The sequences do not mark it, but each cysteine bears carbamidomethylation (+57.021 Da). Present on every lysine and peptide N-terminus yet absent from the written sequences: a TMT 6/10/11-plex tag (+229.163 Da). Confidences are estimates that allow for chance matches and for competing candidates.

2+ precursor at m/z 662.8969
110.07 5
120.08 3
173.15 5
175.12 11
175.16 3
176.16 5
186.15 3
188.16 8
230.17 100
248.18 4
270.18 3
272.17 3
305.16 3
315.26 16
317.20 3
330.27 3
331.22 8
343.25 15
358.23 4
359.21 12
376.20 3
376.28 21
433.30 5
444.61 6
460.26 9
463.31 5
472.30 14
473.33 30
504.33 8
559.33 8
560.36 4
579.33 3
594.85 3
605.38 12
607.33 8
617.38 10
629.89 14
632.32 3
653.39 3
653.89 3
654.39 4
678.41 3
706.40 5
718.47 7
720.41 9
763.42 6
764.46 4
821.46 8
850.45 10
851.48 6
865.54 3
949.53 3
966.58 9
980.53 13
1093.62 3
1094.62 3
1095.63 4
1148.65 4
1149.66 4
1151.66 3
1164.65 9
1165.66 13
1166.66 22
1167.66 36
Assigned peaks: y1 at 376.28, y2 at 504.33, y3 at 605.38, y4 at 718.47, y5 at 865.54, y6 at 966.58, b1 at 359.21, b2 at 460.26, b3 at 607.33, b4 at 720.41, b5 at 821.46, b6 at 949.53, a1 at 331.22, a3 at 579.33, precursor-H2O^2 at 653.89, precursor-NH3^2 at 654.39, F immonium at 120.08, tag ion at 230.17
Putative peptide: ETFLTQK (99%)
Formula: C55[13C]8H103N11[15N]2O17; Error: -0.9 ppm; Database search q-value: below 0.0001; Source protein: Nuclear pore complex protein Nup98-Nup96 (Nup98, P49793); Species: Rattus norvegicus

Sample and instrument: Organism: Rattus norvegicus. The sample: strain: INS-1E; material: cell lysate; medium: Krebs-Ringer bicarbonate HEPES buffer; multiplexed conditions: high glucose 16.7 mM and low glucose 2.5 mM at 5, 30 and 60 min. Enzymatic digestion was performed using trypsin. Spectra from LTQ Orbitrap Elite.